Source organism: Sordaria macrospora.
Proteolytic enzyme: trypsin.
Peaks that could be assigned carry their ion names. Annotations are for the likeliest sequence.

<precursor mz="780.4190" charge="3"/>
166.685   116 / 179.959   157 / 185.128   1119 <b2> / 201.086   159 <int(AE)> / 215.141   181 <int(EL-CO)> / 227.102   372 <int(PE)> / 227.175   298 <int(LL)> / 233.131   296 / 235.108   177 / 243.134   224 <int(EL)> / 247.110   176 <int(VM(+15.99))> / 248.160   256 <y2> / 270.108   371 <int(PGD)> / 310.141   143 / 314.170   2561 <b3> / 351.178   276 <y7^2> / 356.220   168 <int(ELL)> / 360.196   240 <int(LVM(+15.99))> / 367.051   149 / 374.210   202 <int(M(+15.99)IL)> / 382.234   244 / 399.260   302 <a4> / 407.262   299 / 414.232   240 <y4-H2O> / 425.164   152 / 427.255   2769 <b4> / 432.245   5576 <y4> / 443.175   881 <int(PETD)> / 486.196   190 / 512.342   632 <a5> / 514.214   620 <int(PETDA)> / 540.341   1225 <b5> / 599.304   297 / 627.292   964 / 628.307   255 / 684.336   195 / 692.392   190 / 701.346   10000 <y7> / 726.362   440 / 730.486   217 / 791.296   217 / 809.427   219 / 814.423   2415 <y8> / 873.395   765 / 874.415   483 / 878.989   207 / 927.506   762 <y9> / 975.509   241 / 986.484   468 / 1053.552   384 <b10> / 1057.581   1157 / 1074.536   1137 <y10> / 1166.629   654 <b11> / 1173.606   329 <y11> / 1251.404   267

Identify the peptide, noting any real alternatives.
LAELLPETDALVM(+15.99)ILPGDPSTK (very strong, 99%)

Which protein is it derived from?
D-isomer specific 2-hydroxyacid dehydrogenase NAD-binding domain-containing protein (SMACR_09303, A0A8S8ZUD4), residues 221 to 242.

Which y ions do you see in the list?
y2, y4, y7, y8, y9, y10 and y11.